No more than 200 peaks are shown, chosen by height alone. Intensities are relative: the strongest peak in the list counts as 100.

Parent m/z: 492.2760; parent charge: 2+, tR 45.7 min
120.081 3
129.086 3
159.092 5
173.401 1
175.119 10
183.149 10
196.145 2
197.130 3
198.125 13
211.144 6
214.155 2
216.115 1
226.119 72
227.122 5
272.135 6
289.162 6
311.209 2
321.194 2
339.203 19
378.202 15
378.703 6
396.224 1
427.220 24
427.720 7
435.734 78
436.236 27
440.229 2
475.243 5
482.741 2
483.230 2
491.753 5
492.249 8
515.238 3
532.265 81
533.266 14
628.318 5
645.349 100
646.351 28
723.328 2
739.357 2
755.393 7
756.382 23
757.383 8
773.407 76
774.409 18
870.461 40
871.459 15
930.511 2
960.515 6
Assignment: IPQIGWNR
Match probability: 0.99
Alternative assignments: none close
Modifications: none
Calculated monoisotopic mass: 982.5348 Da
Matched intensity: 91%
Cleavages seen: 7 of 7
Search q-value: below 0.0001
From protein: Imidazole glycerol phosphate synthase subunit HisH (hisH, Q57AH5)
Position in protein: 126-133
Taxon: Brucella abortus
Precursor neutral mass: 982.537 Da
Order taken from the database: none
Peak identities:
645.349 y5
532.265 y4
435.734 y7++
773.407 y6
226.119 int. PQ
870.461 y7
646.351 y5 M+1
436.236 y7++ M+1
427.220 y7-NH3++
756.382 y6-NH3
339.203 b3
774.409 y6 M+1
871.459 y7 M+1
533.266 y4 M+1
198.125 int. PQ-CO
183.149 a2
175.119 y1
757.383 y6-NH3 M+1
427.720 y7-NH3++ M+1
289.162 y2
211.144 b2
272.135 y2-NH3
475.243 y3
227.122 int. PQ M+1
628.318 y5-NH3
159.092 immonium W
515.238 y4-NH3
321.194 b3-H2O
311.209 a3
396.224 int. PQIG

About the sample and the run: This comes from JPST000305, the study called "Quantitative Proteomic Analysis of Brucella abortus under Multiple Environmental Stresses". The origin of the sample is Brucella abortus. Sample details: strain: 104-M; material: cells. Proteins were proteolysed with trypsin. Data were collected on Q Exactive.